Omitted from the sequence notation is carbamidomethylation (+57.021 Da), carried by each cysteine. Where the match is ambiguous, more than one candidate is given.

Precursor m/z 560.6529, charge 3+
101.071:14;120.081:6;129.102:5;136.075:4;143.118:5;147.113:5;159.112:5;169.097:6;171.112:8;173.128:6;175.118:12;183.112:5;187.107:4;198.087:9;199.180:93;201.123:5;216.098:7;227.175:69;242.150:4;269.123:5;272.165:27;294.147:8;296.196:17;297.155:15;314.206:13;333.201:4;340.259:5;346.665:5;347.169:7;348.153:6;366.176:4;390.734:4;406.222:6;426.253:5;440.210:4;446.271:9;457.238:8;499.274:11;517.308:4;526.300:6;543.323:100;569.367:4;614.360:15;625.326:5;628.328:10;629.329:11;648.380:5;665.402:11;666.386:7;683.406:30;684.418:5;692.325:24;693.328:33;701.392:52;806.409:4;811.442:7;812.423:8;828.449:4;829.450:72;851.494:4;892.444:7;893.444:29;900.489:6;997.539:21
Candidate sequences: {"LLIGATNPAQSAPGTIR": "confident"}
Calculated monoisotopic mass: 1678.9366 Da
Precursor mass error: +0.1 ppm
Explained intensity: 70%
Bond coverage: 11 of 16
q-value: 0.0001
Precursor neutral mass: 1678.937 Da
Residues the ladder does not order: G4-T6, G14-I16
Identified fragments: 101.071 (imm(Q)), 143.118 (internal IG-CO), 169.097 (internal PA), 171.112 (internal IG), 175.118 (y1), 198.087 (internal TN-H2O), 199.180 (a2), 216.098 (internal TN), 227.175 (b2), 242.150 (internal IGA), 272.165 (y5²⁺), 297.155 (internal PAQ), 340.259 (b3), 406.222 (y8-H2O²⁺), 446.271 (y4), 499.274 (y10²⁺), 526.300 (y5-NH3), 543.323 (y5), 569.367 (b6), 614.360 (y6), 665.402 (b7-H2O), 666.386 (b7-NH3), 683.406 (b7), 701.392 (y7), 811.442 (y8-H2O), 812.423 (y8-NH3), 829.450 (y8), 851.494 (b9), 900.489 (y9), 997.539 (y10)

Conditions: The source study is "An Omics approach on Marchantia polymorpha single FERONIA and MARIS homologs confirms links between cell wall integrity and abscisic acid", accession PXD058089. The biological material was derived from Marchantia polymorpha. Conditions of this sample: run type: fraction series; material: thallus with rhizoids; pooled conditions: Tak-1, Tak-2, Mpfer-1, Mpmri-1; extract: strong cation exchange fractionation; fraction: SCX fraction 5. Protease used: trypsin. Data were collected with HCD fragmentation on Q Exactive Plus.